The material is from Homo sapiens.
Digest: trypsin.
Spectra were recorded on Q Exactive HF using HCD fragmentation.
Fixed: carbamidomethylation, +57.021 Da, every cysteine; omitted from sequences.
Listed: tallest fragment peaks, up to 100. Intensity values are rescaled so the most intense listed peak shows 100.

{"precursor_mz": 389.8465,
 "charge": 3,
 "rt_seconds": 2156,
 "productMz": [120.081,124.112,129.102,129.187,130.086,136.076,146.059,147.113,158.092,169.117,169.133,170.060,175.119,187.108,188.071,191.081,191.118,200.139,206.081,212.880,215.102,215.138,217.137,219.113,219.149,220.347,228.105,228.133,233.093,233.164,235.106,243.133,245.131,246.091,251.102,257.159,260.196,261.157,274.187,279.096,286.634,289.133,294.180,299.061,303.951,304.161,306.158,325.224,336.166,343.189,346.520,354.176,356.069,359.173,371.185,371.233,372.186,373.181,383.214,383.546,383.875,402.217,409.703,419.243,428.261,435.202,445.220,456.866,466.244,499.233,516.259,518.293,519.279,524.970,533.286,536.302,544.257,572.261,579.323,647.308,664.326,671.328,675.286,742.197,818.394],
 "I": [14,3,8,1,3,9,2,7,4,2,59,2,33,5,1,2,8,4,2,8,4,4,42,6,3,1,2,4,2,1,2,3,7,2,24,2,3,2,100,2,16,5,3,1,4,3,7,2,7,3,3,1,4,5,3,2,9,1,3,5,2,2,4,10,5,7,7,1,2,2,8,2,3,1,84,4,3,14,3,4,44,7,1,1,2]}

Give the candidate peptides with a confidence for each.
DYAFVHMER
Match confidence: confident, 99%

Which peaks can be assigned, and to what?
ion	m/z
y1 +R	175.119
y2 +E	304.161
y3 +M	435.202
y4 +H	572.261
y4^2	286.634
y5 +V	671.328
y5^2	336.166
y6 +F	818.394
y6^2	409.703
y7^2 +A	445.220
b2 +DY	279.096
y1-17	158.092
a2	251.102
imm F	120.081
imm Y	136.076

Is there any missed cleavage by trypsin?
None.

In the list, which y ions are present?
y1, y2, y3, y4, y5, y6 and y7.

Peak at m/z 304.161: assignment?
The peak at m/z 304.161 is the ion y2, which here means the last 2 residues (ER), charge 1+.

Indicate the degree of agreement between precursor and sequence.
Expected m/z 389.8466; deviation -0.2 ppm.